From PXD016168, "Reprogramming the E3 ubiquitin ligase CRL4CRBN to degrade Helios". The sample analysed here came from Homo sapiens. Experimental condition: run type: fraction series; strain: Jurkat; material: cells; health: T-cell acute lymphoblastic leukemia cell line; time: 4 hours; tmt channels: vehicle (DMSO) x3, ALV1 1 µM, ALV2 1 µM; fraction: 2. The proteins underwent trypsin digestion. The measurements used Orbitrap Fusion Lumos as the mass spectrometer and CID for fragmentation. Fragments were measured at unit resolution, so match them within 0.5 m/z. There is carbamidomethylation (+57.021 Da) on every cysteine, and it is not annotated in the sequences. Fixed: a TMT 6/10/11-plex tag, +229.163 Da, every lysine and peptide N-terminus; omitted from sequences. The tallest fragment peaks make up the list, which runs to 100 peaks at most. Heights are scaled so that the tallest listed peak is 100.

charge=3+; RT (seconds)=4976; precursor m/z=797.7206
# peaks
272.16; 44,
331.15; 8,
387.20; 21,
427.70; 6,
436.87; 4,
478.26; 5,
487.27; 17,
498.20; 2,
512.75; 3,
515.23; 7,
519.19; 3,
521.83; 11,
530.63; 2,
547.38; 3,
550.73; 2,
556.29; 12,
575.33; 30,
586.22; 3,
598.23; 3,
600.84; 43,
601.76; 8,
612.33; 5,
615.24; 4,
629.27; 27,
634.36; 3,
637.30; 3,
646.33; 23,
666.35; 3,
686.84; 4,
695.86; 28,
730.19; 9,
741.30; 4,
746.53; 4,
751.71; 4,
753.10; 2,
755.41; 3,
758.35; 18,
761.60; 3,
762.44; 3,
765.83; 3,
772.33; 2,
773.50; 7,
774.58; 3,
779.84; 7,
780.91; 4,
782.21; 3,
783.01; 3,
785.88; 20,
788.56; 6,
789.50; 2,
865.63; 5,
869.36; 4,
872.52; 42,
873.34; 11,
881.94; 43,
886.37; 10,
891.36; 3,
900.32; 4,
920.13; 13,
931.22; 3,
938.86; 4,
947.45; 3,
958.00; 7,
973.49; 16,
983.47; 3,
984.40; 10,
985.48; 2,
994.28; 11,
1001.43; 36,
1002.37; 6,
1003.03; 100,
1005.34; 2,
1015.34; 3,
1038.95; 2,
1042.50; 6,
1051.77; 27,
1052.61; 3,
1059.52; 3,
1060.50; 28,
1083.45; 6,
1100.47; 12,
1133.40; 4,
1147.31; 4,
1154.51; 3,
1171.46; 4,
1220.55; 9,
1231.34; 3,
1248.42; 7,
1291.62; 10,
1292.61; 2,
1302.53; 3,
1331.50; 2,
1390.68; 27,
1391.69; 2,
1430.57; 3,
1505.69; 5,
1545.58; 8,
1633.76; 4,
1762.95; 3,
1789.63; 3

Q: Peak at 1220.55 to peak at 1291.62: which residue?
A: Here the gap is 71.07, a match for alanine (A) with its residue mass of 71.04.

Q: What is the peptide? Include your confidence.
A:
  TPFPTVTSCAVDQENQDPR (prob. 0.99)

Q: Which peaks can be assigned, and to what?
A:
- 1003.03: b16++
- 272.16: y2+
- 881.94: b14++
- 872.52: b6+
- 1001.43: y8+
- 575.33: b3+
- 695.86: b11++
- 1060.50: b8+ or b17++
- 629.27: y5+
- 1390.68: b11+
- 1051.77: b17-H2O++
- 646.33: b10++
- 387.20: y3+
- 758.35: y6+
- 487.27: b7++
- 973.49: b7+ or y17-H2O++
- 1100.47: y9+
- 873.34: b6+ isotope
- 984.40: y8-NH3+
- 1291.62: b10+
- 886.37: y7+
- 1220.55: b9+
- 331.15: b1+
- 515.23: y4+
- 773.50: b5+
- 1083.45: y9-NH3+
- 1002.37: y8+ isotope
- 1505.69: b12+
- 1633.76: b13+
- 1171.46: y10+
- 869.36: y7-NH3+
- 741.30: y6-NH3+
- 686.84: b11-H2O++
- 983.47: y8-H2O+
- 547.38: a3+
- 774.58: b5+ isotope
- 755.41: b5-H2O+
- 637.30: b10-H2O++
- 666.35: y11++
- 1762.95: b14+
- 586.22: y10++
- 1154.51: y10-NH3+
- 1331.50: y11+
- 1292.61: b10+ isotope
- 985.48: y8-NH3+ isotope
- 550.73: y9++
- 498.20: y4-NH3+
- 1391.69: b11+ isotope